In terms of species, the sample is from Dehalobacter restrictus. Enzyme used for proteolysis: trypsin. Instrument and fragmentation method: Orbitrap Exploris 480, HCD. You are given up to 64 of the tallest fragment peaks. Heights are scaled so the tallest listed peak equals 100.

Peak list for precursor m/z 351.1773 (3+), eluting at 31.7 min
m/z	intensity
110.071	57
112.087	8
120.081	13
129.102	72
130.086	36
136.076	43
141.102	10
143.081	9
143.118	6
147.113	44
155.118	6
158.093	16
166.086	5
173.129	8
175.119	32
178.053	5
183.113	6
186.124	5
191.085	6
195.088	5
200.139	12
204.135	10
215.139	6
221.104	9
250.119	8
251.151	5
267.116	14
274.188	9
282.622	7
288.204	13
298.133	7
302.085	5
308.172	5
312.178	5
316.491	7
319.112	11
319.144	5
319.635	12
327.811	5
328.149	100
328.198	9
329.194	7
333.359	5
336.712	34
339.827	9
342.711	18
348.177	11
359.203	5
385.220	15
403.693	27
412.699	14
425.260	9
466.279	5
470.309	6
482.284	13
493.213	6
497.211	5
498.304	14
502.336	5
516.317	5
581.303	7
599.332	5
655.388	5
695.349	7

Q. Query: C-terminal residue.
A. Lysine, symbol K.

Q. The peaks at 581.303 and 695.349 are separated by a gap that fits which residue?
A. With a residue mass of 114.043, asparagine (N) matches the gap of 114.046.

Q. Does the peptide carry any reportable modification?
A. No reportable modification.

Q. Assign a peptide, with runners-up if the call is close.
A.
1) NIENDRYK (prob. 99%)

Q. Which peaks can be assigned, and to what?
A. y1 +K 147.113; y3 +RY 466.279; y4 +D 581.303; y5 +N 695.349; y5^2 348.177; y6^2 +E 412.699; y1-H2O 129.102; y1-NH3 130.086; y6-H2O^2 403.693; a2 200.139; Imm-R-NH3 112.087; Imm-Y 136.076